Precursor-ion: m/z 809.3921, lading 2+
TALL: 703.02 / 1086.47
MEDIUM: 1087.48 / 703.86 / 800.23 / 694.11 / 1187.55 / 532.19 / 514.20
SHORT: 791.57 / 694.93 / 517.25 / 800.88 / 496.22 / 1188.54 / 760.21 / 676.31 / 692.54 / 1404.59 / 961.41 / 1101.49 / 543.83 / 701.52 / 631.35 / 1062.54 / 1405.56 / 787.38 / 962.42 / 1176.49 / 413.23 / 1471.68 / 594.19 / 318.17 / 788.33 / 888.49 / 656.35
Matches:
1. TDTLTPTQENPC[+57.0215]LK (secure)
PTMs: carbamidomethylation on C12
Elemental formula: C67H112N18O26S
Theoretical neutral mass: 1616.7716 Da
Error: -1.2 ppm
Cleavages seen: 6 of 13
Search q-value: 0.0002
Observed mass: 1616.770 Da
Order taken from the database: T1-L4, P6-Q8, P11-L13
Assigned peaks:
mz,ion
514.20,b5-H2O
517.25,y4
532.19,b5
631.35,y5
692.54,y12-H2O^2
760.21,y6
800.23,precursor-H2O^2
1086.47,y9
1087.48,y9 isotope
1101.49,b10
1187.55,y10
1188.54,y10 isotope
1471.68,b13

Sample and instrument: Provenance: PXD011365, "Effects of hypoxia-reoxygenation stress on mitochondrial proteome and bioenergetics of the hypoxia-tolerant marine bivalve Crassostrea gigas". Material from Magallana gigas was analysed. Sample conditions: material: gill mitochondria; extract: phosphoprotein-enriched mitochondrial proteins. Protein cleavage by trypsin. MS/MS fragmentation: CID. Fragments were measured at unit resolution, so match them within 0.5 m/z.